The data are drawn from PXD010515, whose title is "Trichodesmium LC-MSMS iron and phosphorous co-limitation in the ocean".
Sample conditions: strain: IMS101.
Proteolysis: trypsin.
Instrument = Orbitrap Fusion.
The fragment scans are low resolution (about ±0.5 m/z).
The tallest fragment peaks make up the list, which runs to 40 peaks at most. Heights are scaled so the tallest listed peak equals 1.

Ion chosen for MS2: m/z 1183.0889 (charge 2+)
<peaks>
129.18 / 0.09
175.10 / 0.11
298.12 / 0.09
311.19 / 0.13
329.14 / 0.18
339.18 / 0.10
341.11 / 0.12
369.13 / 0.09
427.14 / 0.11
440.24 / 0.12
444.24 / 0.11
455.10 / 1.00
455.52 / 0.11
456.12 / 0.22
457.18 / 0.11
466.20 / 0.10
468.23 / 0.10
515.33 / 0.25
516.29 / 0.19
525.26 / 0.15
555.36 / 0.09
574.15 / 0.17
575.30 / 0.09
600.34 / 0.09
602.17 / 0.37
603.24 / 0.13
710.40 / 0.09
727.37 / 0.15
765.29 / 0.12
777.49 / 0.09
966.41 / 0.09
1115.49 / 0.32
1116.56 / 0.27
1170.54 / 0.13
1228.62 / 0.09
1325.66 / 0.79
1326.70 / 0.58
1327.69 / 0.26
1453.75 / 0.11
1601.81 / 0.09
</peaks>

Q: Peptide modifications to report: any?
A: Yes. Mods: cyclisation to pyroglutamate on the N-terminus.

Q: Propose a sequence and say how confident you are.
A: (-17.03)-QPMDFYFKPIPSGFPDNILR, secure

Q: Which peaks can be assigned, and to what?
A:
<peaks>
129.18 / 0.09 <?>
175.10 / 0.11 <y1>
298.12 / 0.09 <?>
311.19 / 0.13 <?>
329.14 / 0.18 <?>
339.18 / 0.10 <?>
341.11 / 0.12 <?>
369.13 / 0.09 <?>
427.14 / 0.11 <a4>
440.24 / 0.12 <?>
444.24 / 0.11 <?>
455.10 / 1.00 <b4>
455.52 / 0.11 <?>
456.12 / 0.22 <?>
457.18 / 0.11 <?>
466.20 / 0.10 <?>
468.23 / 0.10 <?>
515.33 / 0.25 <y4>
516.29 / 0.19 <?>
525.26 / 0.15 <?>
555.36 / 0.09 <?>
574.15 / 0.17 <a5>
575.30 / 0.09 <?>
600.34 / 0.09 <?>
602.17 / 0.37 <b5>
603.24 / 0.13 <b5 isotope>
710.40 / 0.09 <y6-NH3>
727.37 / 0.15 <y6>
765.29 / 0.12 <b6>
777.49 / 0.09 <?>
966.41 / 0.09 <?>
1115.49 / 0.32 <y10>
1116.56 / 0.27 <y10 isotope>
1170.54 / 0.13 <?>
1228.62 / 0.09 <y11>
1325.66 / 0.79 <y12>
1326.70 / 0.58 <y12 isotope>
1327.69 / 0.26 <?>
1453.75 / 0.11 <y13>
1601.81 / 0.09 <?>
</peaks>

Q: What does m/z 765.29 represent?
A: m/z 765.29 = b6; the first 6 residues (QPMDFY), charge 1+.

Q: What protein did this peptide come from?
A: N-acyl-D-glucosamine 2-epimerase (Tery_5018, Q10UZ4), residues 536 to 555.

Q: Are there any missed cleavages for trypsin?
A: Zero.

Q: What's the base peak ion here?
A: The ion at m/z 455.10 is b4, corresponding to the first 4 residues (QPMD), charge 1+.